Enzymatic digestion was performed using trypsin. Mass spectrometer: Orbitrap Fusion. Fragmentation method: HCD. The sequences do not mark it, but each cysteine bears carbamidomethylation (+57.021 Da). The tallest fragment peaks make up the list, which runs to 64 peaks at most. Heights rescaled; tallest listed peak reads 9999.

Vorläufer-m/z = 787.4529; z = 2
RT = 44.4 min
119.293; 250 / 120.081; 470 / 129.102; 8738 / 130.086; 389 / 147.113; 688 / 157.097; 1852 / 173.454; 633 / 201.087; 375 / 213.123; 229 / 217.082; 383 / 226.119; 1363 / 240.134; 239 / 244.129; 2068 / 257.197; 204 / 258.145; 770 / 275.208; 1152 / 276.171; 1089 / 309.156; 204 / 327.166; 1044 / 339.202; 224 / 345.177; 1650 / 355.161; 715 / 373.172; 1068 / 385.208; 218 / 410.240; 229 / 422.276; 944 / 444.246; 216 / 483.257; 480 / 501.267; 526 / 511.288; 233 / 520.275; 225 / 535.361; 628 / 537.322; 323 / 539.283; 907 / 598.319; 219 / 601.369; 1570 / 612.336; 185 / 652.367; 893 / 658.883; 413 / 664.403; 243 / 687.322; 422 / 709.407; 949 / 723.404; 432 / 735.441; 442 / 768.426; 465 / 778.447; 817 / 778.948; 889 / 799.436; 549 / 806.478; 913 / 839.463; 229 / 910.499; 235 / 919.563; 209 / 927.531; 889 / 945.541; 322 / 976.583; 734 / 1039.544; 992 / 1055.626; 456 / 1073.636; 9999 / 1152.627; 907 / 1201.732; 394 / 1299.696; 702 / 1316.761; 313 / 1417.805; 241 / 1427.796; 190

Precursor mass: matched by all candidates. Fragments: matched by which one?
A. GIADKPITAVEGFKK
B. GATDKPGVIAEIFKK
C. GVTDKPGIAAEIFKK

C, that is, GVTDKPGIAAEIFKK. How many b and y ions does each candidate match? 7 for A, 13 for B and 30 for C.

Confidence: very high, 99%
Fragment matches: immonium F (120.081), a2 (129.102), y1-NH3 (130.086), y1 (147.113), b2 (157.097), int. AE (201.087), int. TD (217.082), b3-H2O (240.134), int. DK (244.129), y2-H2O (257.197), b3 (258.145), y2 (275.208), int. FK (276.171), int. PGIA (339.202), a4 (345.177), b4-H2O (355.161), b4 (373.172), int. IAAE (385.208), int. PGIAA (410.240), y3 (422.276), int. VTDK (444.246), b5-H2O (483.257), b5 (501.267), b11^2+ (520.275), y4 (535.361), y10^2+ (537.322), int. PGIAAE (539.283), b6 (598.319), y11^2+ (601.369), y12^2+ (658.883), y5 (664.403), y13^2+ (709.407), y6 (735.441), b8 (768.426), p-H2O^2+ (778.447), p-H2O^2+ isotope (778.948), y7 (806.478), b9 (839.463), b10 (910.499), y8 (919.563), y9 (976.583), b11 (1039.544), y10-H2O (1055.626), y10 (1073.636), b12 (1152.627), y11 (1201.732), b13 (1299.696), y12 (1316.761), y13 (1417.805), b14 (1427.796)